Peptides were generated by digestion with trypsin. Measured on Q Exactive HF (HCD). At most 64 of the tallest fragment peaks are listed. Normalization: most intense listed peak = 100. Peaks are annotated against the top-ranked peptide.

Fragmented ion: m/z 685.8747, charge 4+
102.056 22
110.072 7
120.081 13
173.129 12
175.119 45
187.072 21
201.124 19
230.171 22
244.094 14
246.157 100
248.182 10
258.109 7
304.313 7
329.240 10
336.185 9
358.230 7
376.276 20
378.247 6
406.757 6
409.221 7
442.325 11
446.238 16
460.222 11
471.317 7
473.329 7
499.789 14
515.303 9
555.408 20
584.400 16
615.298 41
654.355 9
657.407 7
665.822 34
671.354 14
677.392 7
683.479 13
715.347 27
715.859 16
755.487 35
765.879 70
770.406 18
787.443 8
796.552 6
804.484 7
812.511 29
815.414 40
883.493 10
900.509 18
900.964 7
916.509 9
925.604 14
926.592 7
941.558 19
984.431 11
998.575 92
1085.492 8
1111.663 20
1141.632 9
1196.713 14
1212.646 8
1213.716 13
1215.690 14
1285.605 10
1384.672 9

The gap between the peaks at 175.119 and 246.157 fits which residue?
Spacing 71.038 -> alanine (A), residue mass 71.037.

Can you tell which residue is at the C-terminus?
Arginine (R)

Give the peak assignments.
102.056	E immonium
173.129	int. VT-28
175.119	y1
187.072	int. GE
201.124	int. VT
230.171	cleaved tag
244.094	int. GEG
246.157	y2
258.109	int. EAG
329.240	b1
336.185	y6^2
442.325	b2
555.408	b3
615.298	y12^2
665.822	y13^2
671.354	y6
755.487	b5
765.879	y15^2
812.511	b6
815.414	y16^2
941.558	b7
998.575	b8
1111.663	b9

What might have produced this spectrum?
[+229.1629]-VLLEAGEGLVTVTPTTGSDGRPDAR, 0.99

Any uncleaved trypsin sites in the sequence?
No site was missed.

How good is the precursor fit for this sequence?
Referenced to the computed m/z of 685.8724, the error is +3.3 ppm.